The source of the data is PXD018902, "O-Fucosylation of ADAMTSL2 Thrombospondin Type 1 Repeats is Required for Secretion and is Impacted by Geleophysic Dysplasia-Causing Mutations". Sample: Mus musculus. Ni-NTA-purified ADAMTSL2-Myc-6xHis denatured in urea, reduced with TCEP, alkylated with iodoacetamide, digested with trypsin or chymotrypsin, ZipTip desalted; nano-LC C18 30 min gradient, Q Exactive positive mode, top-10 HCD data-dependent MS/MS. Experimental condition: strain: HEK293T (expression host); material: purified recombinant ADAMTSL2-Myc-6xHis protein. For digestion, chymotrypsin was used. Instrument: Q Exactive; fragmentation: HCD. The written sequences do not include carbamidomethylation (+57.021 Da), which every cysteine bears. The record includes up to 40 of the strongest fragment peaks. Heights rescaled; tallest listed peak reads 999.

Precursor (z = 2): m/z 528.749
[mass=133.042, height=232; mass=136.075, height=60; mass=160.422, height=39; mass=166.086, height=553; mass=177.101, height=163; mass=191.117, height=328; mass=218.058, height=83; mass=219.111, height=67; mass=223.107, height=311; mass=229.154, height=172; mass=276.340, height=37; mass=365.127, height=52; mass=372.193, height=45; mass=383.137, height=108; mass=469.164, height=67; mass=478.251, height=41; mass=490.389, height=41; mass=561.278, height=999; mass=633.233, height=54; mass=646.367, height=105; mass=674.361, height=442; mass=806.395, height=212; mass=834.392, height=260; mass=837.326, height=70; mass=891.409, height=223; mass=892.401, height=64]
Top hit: RFAGEICGF
Reliability: 99%
Modified residues: only the fixed ones | Elemental formula: C47H69N13O13S | Intensity explained: 82% | Protein: Isoform 2 of Calsyntenin-1 (Clstn1, Q9EPL2-2) | Residues: 69-77 | Observed mass: 1055.483 Da | Stretches of unproven order: R1-E5
Peaks accounted for:
561.278 → b5
166.086 → y1
674.361 → b6
191.117 → int. FA-CO
223.107 → y2
834.392 → b7
133.042 → immonium C(cam)
891.409 → b8
806.395 → a7
383.137 → y3
646.367 → a6
218.058 → int. CG
219.111 → int. FA
365.127 → y3-H2O